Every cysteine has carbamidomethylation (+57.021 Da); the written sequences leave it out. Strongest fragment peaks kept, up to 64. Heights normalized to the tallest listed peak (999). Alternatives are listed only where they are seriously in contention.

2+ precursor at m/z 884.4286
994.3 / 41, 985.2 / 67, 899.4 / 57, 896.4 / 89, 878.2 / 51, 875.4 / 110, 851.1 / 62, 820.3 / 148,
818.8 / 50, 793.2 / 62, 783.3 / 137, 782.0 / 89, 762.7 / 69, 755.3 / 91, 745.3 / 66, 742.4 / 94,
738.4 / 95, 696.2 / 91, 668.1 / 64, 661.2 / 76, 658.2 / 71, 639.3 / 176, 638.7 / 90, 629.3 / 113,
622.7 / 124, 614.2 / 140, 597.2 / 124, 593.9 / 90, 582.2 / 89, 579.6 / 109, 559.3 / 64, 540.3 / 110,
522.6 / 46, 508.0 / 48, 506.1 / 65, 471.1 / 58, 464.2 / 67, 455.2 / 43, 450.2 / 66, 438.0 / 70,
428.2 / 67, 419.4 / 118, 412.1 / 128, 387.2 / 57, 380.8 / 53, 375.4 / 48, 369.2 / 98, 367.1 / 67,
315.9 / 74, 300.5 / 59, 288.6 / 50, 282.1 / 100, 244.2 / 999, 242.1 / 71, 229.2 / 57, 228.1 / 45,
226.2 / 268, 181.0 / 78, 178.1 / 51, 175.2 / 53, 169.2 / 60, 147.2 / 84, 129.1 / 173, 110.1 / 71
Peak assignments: y1 at 147.2, y5 at 559.3, y6 at 658.2, y7 at 745.3, y16++ at 820.3, b6 at 629.3, b7 at 742.4, y1-H2O at 129.1, b5-H2O at 540.3, b2-H2O or y2-H2O at 226.2, y2 or b2 at 244.2, b4-NH3 or y4-H2O at 412.1, p-H2O++ at 875.4, immonium H at 110.1
Sequence: KDNAEAISGHSVEADPK
Conf.: firm
Not ruled out: none in contention
Elemental formula: C73H118N22O29; Theoretical neutral mass: 1766.8435 Da; Cleavages seen: 7 of 16; Neutral mass: 1766.843 Da

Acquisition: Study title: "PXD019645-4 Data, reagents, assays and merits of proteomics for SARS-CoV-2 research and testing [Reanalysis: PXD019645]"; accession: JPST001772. The proteins were cleaved with trypsin. Measured on Orbitrap Fusion Lumos. Fragments were measured at unit resolution, so match them within 0.5 m/z.